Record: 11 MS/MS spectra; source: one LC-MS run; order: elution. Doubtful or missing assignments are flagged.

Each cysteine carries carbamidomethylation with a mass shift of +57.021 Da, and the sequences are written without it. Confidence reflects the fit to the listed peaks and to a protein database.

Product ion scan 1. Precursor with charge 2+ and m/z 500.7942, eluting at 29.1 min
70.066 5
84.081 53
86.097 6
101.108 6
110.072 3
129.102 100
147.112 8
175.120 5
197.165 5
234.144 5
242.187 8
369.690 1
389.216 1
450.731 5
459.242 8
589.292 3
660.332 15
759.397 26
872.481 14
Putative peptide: KLVAAENQK
Est. probability: 99%
PTMs: none
Fragment annotation:
ion	m/z
y1-H2O	129.102
imm K-NH3	84.081
y7	759.397
y6	660.332
y8	872.481
y1	147.112
b2	242.187
a1	101.108
imm L/I	86.097
y5	589.292
y3	389.216

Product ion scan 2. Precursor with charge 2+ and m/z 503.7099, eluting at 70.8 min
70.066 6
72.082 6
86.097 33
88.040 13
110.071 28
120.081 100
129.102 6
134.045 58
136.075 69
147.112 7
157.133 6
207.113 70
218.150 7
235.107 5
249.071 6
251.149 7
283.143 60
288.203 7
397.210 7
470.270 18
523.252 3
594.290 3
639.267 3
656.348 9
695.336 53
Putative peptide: SFLHESGDD
Est. probability: 90%
PTMs: none
Fragment annotation:
ion	m/z
imm F	120.081
a2	207.113
y1	134.045
imm L/I	86.097
imm H	110.071
imm D	88.040
int. LH	251.149
y2	249.071
b2	235.107

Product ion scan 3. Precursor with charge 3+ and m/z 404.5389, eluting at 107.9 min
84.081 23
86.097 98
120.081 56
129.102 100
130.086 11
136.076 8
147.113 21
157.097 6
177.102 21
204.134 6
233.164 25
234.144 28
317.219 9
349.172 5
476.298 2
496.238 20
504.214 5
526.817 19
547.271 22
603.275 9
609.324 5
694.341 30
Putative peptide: KDMEVLFDSK
Est. probability: 99%
PTMs: none
Fragment annotation:
ion	m/z
y1-H2O	129.102
imm L/I	86.097
imm F	120.081
y2	234.144
imm K-NH3	84.081
y1	147.113
y4	496.238
y1-NH3	130.086
b5	603.275
y3	349.172
y5	609.324
b4	504.214

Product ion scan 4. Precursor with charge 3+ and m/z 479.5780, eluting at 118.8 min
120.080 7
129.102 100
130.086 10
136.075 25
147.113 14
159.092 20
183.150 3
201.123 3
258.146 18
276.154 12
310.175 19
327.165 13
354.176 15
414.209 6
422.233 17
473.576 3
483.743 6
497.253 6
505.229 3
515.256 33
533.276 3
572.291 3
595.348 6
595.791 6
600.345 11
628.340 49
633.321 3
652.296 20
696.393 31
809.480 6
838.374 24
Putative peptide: QSGVVKWFNDEK
Est. probability: 99%
PTMs: none
Fragment annotation:
ion	m/z
y1-H2O	129.102
b9-NH3++	515.256
y6	838.374
y5	652.296
imm W	159.092
y2-H2O	258.146
b4-H2O	354.176
y1	147.113
y2	276.154
y1-NH3	130.086
imm F	120.080
y7++	483.743
y4	505.229
b10-H2O++	572.291
parent-H2O+++	473.576
y8++	533.276
Likely interfering peptide: RQETLLTTAIYK/3 at m/z 479.61, with y2 310.175, b3 414.209, y5 595.348, b5 628.340, y6 696.393, y7 809.480

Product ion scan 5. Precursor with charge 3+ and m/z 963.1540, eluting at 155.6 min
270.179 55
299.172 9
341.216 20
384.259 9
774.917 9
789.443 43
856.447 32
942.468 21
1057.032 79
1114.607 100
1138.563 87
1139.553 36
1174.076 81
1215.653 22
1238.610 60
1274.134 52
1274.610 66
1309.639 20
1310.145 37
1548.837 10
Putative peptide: LGVAAEAYTQGDYPVHTPIDGSQIASVK
Est. probability: 90%
PTMs: none
Fragment annotation:
ion	m/z
y11	1114.607
y21++	1138.563
y22++	1174.076
y20++	1057.032
y23++	1238.610
b3	270.179
y24++	1274.134
y8	789.443
y25++ iso1	1310.145
y16++	856.447
y12	1215.653
y18++	942.468
y25++	1309.639
b4	341.216
y15	1548.837
y15++	774.917
int. GVAA	299.172

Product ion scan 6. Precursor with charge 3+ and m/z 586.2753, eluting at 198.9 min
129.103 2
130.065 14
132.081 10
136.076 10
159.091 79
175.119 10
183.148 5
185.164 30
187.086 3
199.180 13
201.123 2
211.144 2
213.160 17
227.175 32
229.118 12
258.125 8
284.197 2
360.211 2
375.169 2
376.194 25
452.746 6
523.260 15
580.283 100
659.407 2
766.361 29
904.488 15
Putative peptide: VLAWYDNEWGFSNR
Est. probability: 99%
PTMs: none
Fragment annotation:
ion	m/z
y5	580.283
imm W	159.091
a2	185.164
y6	766.361
y3	376.194
b2	213.160
y4	523.260
y1	175.119
imm Y	136.076
int. AW	258.125
b3	284.197
y6-NH3++	375.169

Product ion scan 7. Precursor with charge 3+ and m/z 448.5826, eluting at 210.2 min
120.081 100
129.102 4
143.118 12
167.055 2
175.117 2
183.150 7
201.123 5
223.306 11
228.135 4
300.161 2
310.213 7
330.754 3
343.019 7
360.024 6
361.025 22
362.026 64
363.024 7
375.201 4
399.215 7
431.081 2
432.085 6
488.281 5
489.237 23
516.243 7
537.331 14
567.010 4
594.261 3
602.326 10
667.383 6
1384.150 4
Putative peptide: WLTDLILGQER
Est. probability: 45%
Other candidates: WLTDLLLGQER (prob. 45%)
Leucine and isoleucine cannot be told apart here.
Fragment annotation for the leading candidate:
ion	m/z
y4	489.237
y5	602.326
b4	516.243
y1	175.117

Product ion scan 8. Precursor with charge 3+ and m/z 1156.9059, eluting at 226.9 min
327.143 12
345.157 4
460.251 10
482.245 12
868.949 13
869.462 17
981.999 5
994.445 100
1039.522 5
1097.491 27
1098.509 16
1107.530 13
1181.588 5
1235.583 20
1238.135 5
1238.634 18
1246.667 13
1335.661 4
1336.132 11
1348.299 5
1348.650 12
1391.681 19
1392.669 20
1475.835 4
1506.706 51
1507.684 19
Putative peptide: GTWLNNIISKHPDTTNAVDGVQLPNWDGFMK
Est. probability: 90%
PTMs: none
Fragment annotation:
ion	m/z
y8	994.445
y13	1506.706
y10	1235.583
y12	1391.681
b11-H2O	1246.667
y9	1107.530
b3-H2O	327.143
y4	482.245
b22++	1181.588
b19++	1039.522
b18++	981.999
b23++	1238.135
y24++	1335.661
b3	345.157

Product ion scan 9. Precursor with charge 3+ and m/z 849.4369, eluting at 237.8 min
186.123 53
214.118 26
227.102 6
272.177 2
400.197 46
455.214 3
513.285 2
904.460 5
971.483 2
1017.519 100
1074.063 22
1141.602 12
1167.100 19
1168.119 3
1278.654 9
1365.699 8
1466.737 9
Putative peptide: NVWLPEVEITSHGLASYITFNR
Est. probability: 90%
PTMs: none
Fragment annotation:
ion	m/z
y18++	1017.519
a2	186.123
b3	400.197
b2	214.118
y19++	1074.063
y20++	1167.100
y10	1141.602
y11	1278.654
y13	1466.737
y12	1365.699
int. PE	227.102
y16++	904.460
int. PEVE	455.214
b4	513.285
y8	971.483

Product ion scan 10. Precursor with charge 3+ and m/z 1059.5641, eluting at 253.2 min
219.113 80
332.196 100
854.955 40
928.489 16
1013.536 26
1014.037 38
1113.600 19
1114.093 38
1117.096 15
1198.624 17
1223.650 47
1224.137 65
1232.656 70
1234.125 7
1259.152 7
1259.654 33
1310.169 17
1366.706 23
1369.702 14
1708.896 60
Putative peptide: FALLNTAGYSLGLFPLEHPLSVYGANNLGK
Est. probability: 90%
PTMs: none
Fragment annotation:
ion	m/z
b3	332.196
b2	219.113
y12	1232.656
y16	1708.896
y23++	1223.650
y16++	854.955
y21++ iso1	1114.093
y19++ iso1	1014.037
y19++	1013.536
y26++	1366.706
y21++	1113.600
y17++	928.489
y13	1369.702
y24++	1259.152

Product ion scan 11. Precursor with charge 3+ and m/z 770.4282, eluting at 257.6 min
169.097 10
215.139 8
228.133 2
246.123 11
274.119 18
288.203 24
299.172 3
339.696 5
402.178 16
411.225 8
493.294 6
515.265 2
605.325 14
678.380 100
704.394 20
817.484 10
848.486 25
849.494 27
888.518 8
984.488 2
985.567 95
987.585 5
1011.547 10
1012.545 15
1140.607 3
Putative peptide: EIDGGLQTVALNLPAIVTTDLR
Est. probability: 90%
PTMs: none
Fragment annotation:
ion	m/z
y9	985.567
y2	288.203
y6	704.394
y5	605.325
y7	817.484
int. PA	169.097
a2	215.139
y8	888.518
y9++	493.294
int. GLQ	299.172
int. LN	228.133
b10	984.488

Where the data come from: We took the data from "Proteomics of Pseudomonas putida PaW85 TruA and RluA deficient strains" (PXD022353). The biological source of the sample is Pseudomonas putida KT2440. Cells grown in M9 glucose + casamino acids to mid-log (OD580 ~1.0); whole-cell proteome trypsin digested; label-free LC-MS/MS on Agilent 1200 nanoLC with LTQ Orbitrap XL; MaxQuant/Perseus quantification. Digestion of the proteins employed trypsin. Measured on LTQ Orbitrap XL.